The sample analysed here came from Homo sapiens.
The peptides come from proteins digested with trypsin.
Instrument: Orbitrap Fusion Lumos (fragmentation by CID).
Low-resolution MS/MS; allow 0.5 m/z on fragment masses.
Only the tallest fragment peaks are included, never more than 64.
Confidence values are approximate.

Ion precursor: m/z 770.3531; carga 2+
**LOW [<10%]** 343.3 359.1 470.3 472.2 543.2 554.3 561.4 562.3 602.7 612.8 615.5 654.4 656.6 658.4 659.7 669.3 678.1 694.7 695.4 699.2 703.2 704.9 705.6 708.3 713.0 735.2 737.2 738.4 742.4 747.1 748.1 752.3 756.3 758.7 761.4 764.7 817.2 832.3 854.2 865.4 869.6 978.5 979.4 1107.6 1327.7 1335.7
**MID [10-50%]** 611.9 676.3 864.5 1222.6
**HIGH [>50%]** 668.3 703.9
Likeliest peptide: [TMT6plex]-SEDFGVNEDLAD
Assignment confidence: 0.98
Error: -1.5 ppm
Bonds covered: 7 of 11
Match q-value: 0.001
Protein match: Annexin A1 (ANXA1, P04083)
Location: 189-200
Protein's organism: Homo sapiens
Precursor neutral mass: 1538.692 Da
Residues the ladder does not order: S1-D3, G5-V6, A11-D12
Fragment assignments: 864.5 = b6; 1222.6 = b9; 676.3 = y6; 761.4 = prec-H2O++; 708.3 = b4; 1107.6 = b8; 543.2 = b3-H2O; 561.4 = b3; 978.5 = b7; 832.3 = y8; 1335.7 = b10; 865.4 = b6 isotope